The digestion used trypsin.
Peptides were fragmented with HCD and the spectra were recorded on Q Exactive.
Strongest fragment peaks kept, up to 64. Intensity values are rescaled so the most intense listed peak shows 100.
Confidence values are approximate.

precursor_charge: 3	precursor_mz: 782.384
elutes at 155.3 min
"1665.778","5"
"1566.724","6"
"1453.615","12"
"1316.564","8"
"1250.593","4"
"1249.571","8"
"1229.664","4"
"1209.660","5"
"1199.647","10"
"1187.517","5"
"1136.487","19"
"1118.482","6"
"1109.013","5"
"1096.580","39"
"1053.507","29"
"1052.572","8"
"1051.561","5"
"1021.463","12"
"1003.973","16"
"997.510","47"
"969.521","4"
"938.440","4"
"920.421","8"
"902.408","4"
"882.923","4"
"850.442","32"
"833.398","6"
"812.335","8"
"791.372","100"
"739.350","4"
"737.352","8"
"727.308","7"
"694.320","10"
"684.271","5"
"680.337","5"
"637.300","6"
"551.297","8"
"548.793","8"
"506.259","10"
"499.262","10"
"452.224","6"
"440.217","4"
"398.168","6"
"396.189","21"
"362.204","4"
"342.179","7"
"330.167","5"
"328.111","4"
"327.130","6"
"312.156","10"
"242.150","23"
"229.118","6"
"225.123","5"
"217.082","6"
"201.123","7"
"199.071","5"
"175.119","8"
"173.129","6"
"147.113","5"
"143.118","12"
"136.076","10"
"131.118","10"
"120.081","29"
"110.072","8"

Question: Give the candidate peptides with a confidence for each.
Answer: NSLHVEGLFVIDTEPGMGSSQK, 99%

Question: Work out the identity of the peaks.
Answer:
| m/z | ion |
|---|---|
| 147.113 | y1 |
| 362.204 | y3 |
| 225.123 | y4²⁺ |
| 506.259 | y5 |
| 637.300 | y6 |
| 694.320 | y7 |
| 791.372 | y8 |
| 396.189 | y8²⁺ |
| 920.421 | y9 |
| 1021.463 | y10 |
| 1136.487 | y11 |
| 1249.571 | y12 |
| 452.224 | b4 |
| 551.297 | b5 |
| 680.337 | b6 |
| 737.352 | b7 |
| 850.442 | b8 |
| 997.510 | b9 |
| 499.262 | b9²⁺ |
| 1096.580 | b10 |
| 548.793 | b10²⁺ |
| 1209.660 | b11 |
| 902.408 | y9-H2O |
| 1118.482 | y11-H2O |
| 739.350 | y14-H2O²⁺ |
| 969.521 | a9 |
| 173.129 | int. SL-CO |
| 199.071 | int. DT-H2O |
| 201.123 | int. SL |
| 217.082 | int. DT |
| 229.118 | int. VE |
| 312.156 | int. IDT-H2O |
| 330.167 | int. IDT |
| 110.072 | immonium H |
| 120.081 | immonium F |

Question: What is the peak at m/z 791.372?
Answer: m/z 791.372: y8, the last 8 residues (PGMGSSQK), charge 1+.

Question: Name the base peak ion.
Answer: At m/z 791.372: y8, corresponding to the last 8 residues (PGMGSSQK), charge 1+.

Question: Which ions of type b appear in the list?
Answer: b4, b5, b6, b7, b8, b9, b10 and b11.

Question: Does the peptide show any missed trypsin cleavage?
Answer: None were missed.